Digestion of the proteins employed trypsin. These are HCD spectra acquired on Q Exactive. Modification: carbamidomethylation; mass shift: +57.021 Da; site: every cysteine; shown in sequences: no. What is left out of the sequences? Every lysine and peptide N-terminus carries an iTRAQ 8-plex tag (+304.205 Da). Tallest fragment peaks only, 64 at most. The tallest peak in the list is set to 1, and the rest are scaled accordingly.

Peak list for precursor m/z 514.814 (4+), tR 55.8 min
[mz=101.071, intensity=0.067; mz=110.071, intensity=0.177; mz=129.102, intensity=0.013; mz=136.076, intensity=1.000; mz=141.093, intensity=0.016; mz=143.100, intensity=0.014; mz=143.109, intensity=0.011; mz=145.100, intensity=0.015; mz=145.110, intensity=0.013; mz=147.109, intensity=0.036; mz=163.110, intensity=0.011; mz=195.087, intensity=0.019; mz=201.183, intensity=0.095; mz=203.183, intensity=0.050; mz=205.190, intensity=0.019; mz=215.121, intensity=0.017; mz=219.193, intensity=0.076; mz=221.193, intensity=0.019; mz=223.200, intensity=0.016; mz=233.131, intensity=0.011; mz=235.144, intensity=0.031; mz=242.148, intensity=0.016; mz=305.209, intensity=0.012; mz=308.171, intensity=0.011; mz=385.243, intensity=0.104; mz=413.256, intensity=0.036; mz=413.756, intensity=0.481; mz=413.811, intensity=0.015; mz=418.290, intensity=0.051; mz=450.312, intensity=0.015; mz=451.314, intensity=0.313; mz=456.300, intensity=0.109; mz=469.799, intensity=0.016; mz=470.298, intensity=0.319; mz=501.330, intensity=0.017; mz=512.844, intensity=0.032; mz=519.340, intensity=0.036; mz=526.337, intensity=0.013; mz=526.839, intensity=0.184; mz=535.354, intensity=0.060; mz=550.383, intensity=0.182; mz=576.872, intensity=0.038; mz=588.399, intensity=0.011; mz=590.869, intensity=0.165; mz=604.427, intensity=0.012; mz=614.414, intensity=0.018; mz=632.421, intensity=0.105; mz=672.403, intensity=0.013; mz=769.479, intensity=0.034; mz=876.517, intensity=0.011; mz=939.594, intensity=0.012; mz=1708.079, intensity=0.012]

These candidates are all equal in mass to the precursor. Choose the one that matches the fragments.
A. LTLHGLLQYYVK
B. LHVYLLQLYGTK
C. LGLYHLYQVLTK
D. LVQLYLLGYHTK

It is A, LTLHGLLQYYVK. Matched fragment ions of the b and y series: 14 for A, 2 for B, 3 for C and 2 for D.

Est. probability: 99%
Annotation:
451.314,y1
550.383,y2
876.517,y4
418.290,b1
519.340,b2
632.421,b3
769.479,b4
385.243,b4++
413.756,b5++
939.594,b6
470.298,b6++
526.839,b7++
590.869,b8++
672.403,b9++
501.330,b2-H2O
614.414,b3-H2O
604.427,a3
195.087,internal HG
242.148,internal LQ
308.171,internal LHG
101.071,imm Q
110.071,imm H
136.076,imm Y
305.209,intact tag